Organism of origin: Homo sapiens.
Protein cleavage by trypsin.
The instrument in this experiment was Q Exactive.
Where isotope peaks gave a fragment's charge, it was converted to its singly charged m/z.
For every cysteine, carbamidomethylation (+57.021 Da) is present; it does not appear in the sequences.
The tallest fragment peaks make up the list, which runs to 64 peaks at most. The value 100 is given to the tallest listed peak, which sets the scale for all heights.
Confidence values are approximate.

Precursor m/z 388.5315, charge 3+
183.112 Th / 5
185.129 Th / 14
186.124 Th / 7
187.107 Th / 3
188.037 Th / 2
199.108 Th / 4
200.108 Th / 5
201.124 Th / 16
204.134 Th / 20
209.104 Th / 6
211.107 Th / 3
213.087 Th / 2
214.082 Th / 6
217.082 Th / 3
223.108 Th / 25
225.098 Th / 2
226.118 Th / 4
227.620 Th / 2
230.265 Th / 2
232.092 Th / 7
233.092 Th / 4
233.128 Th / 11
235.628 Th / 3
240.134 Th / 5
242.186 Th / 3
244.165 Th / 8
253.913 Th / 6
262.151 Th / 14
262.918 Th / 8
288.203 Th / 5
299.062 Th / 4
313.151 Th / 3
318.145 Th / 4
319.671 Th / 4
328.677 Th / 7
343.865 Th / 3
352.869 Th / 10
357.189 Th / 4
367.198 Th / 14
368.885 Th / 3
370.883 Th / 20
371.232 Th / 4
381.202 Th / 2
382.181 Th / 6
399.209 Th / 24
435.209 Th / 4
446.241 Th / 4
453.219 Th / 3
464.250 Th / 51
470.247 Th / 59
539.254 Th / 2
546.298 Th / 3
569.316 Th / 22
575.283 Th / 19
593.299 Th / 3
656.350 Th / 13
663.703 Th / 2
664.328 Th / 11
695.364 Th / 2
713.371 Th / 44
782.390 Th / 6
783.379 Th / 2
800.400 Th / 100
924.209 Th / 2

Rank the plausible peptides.
- YSLSGSVAHSR | confident

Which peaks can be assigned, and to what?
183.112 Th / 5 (int. SL-H2O)
185.129 Th / 14 (n/a)
186.124 Th / 7 (n/a)
187.107 Th / 3 (int. SV)
188.037 Th / 2 (n/a)
199.108 Th / 4 (n/a)
200.108 Th / 5 (y_3++)
201.124 Th / 16 (int. SL)
204.134 Th / 20 (n/a)
209.104 Th / 6 (int. AH)
211.107 Th / 3 (n/a)
213.087 Th / 2 (n/a)
214.082 Th / 6 (int. SGS-H2O)
217.082 Th / 3 (n/a)
223.108 Th / 25 (a_2+)
225.098 Th / 2 (int. HS)
226.118 Th / 4 (n/a)
227.620 Th / 2 (n/a)
230.265 Th / 2 (n/a)
232.092 Th / 7 (int. SGS)
233.092 Th / 4 (b_2-H2O+)
233.128 Th / 11 (n/a)
235.628 Th / 3 (y_4++)
240.134 Th / 5 (n/a)
242.186 Th / 3 (n/a)
244.165 Th / 8 (n/a)
253.913 Th / 6 (n/a)
262.151 Th / 14 (y_2+)
262.918 Th / 8 (n/a)
288.203 Th / 5 (n/a)
299.062 Th / 4 (n/a)
313.151 Th / 3 (n/a)
318.145 Th / 4 (n/a)
319.671 Th / 4 (y_6-H2O++)
328.677 Th / 7 (y_6++)
343.865 Th / 3 (n/a)
352.869 Th / 10 (n/a)
357.189 Th / 4 (y_7++)
367.198 Th / 14 (n/a)
368.885 Th / 3 (n/a)
370.883 Th / 20 (n/a)
371.232 Th / 4 (n/a)
381.202 Th / 2 (y_3-H2O+)
382.181 Th / 6 (y_3-NH3+)
399.209 Th / 24 (y_3+)
435.209 Th / 4 (n/a)
446.241 Th / 4 (n/a)
453.219 Th / 3 (y_4-NH3+)
464.250 Th / 51 (n/a)
470.247 Th / 59 (y_4+)
539.254 Th / 2 (n/a)
546.298 Th / 3 (n/a)
569.316 Th / 22 (y_5+)
575.283 Th / 19 (n/a)
593.299 Th / 3 (n/a)
656.350 Th / 13 (y_6+)
663.703 Th / 2 (n/a)
664.328 Th / 11 (n/a)
695.364 Th / 2 (y_7-H2O+)
713.371 Th / 44 (y_7+)
782.390 Th / 6 (y_8-H2O+)
783.379 Th / 2 (y_8-NH3+)
800.400 Th / 100 (y_8+)
924.209 Th / 2 (n/a)

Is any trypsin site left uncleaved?
Missed sites: 0.

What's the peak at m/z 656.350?
Identity of m/z 656.350: y_6+ - the last 6 residues (SVAHSR), charge 1+.

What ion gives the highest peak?
At m/z 800.400 the ion is y_8+, which denotes the last 8 residues (SGSVAHSR), charge 1+.

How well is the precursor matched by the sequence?
Error in ppm: -0.4 (calculated m/z 388.5316).